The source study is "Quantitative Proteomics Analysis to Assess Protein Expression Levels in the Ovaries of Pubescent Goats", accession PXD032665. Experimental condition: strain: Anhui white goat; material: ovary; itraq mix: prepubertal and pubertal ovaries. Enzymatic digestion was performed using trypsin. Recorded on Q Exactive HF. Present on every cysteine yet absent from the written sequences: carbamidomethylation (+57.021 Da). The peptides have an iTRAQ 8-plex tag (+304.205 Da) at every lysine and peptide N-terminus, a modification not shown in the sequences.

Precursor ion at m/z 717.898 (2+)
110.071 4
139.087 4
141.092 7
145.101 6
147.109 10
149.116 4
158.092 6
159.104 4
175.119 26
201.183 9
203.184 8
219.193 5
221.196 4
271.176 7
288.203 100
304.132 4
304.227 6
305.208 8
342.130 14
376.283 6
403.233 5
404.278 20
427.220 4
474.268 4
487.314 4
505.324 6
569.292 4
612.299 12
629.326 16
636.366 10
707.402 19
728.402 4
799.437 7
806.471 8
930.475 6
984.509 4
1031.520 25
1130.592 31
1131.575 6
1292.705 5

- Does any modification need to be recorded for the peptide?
  No, none.

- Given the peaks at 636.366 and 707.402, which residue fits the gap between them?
  The spacing comes out at 71.036. That corresponds to alanine (A), residue mass 71.037.

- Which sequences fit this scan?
  VTMAVPEDLR
Reliability: 0.99

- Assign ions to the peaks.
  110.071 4 none
139.087 4 none
141.092 7 none
145.101 6 none
147.109 10 none
149.116 4 none
158.092 6 y1-NH3
159.104 4 none
175.119 26 y1
201.183 9 none
203.184 8 none
219.193 5 none
221.196 4 none
271.176 7 y2-NH3
288.203 100 y2
304.132 4 internal TMA
304.227 6 none
305.208 8 none
342.130 14 internal PED
376.283 6 a1
403.233 5 y3
404.278 20 b1
427.220 4 none
474.268 4 none
487.314 4 b2-H2O
505.324 6 b2
569.292 4 none
612.299 12 y5-NH3
629.326 16 y5
636.366 10 b3
707.402 19 b4
728.402 4 y6
799.437 7 y7
806.471 8 b5
930.475 6 y8
984.509 4 none
1031.520 25 y9
1130.592 31 none
1131.575 6 none
1292.705 5 none

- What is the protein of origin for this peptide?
  FMR1 autosomal homolog 2 (FXR2, A0A452DQC7), residues 139 to 148 (other genes whose proteins hold it: 1).

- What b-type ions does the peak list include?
  b1, b2, b3, b4 and b5.

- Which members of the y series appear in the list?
  y1, y2, y3, y5, y6, y7, y8 and y9.

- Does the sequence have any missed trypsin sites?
  It has none.